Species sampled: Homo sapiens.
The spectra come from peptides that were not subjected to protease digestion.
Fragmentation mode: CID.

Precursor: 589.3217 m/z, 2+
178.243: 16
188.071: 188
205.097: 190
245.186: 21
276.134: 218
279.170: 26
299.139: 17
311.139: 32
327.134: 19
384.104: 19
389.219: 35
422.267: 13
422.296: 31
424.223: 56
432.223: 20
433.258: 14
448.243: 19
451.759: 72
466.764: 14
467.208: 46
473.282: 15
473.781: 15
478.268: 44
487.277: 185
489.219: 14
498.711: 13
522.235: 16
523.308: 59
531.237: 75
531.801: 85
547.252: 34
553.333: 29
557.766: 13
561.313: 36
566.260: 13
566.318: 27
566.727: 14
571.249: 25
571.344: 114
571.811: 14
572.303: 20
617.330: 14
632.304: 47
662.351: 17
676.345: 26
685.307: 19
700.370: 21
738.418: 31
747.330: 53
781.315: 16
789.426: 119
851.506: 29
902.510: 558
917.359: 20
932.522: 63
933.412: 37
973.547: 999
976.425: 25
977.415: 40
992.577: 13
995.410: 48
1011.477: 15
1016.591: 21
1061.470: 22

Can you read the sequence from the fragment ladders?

For the precursor at m/z 589.3217 in charge state 2+, the neutral mass is 1176.629 Da.

From a start of water plus a proton (19.018), the y ions read from the C-terminal end:
y1 205.097: +186.079 = W
y2 276.134: +71.037 = A
y3 389.219: +113.085 = L/I
y5 617.330: +228.111 = possibly D + L/I, or E + V, or M + P (order not shown)
How far from the last y ion to MH+? 560.31 = a stretch of undetermined residues

b fragments, read from the N-terminus, starting with one proton (1.007):
b? 433.258: +432.251 = a stretch of undetermined residues
b? 561.313: +128.055 = Q
b? 676.345: +115.032 = D
b? 789.426: +113.081 = L/I
b? 902.510: +113.084 = L/I
b? 973.547: +71.037 = A
Subtracting water and the last b ion from MH+: 186.08 = W

Putting the steps together: [432.251]QDLLAW. This is not a full sequence. L is written for L/I.

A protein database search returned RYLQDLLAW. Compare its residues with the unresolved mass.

RYL accounts for the 432.251 gap (calc. 432.249).
The whole peptide comes to 1176.629 Da, against 1176.629 measured.

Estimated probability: 99%
Peak identities:
| m/z | ion |
|---|---|
| 205.097 | y_1 |
| 276.134 | y_2 |
| 389.219 | y_3 |
| 433.258 | b_3 |
| 451.759 | b_7^2+ |
| 478.268 | b_8-H2O^2+ |
| 487.277 | b_8^2+ |
| 561.313 | b_4 |
| 617.330 | y_5 |
| 676.345 | b_5 |
| 789.426 | b_6 |
| 902.510 | b_7 |
| 973.547 | b_8 |
Probable second peptide in the scan: QLQDFDWQV/2 at m/z 589.77, with y_3 432.223, y_4 547.252, b_5 632.304, b_6 747.330, b_7 933.412, b_8 1061.470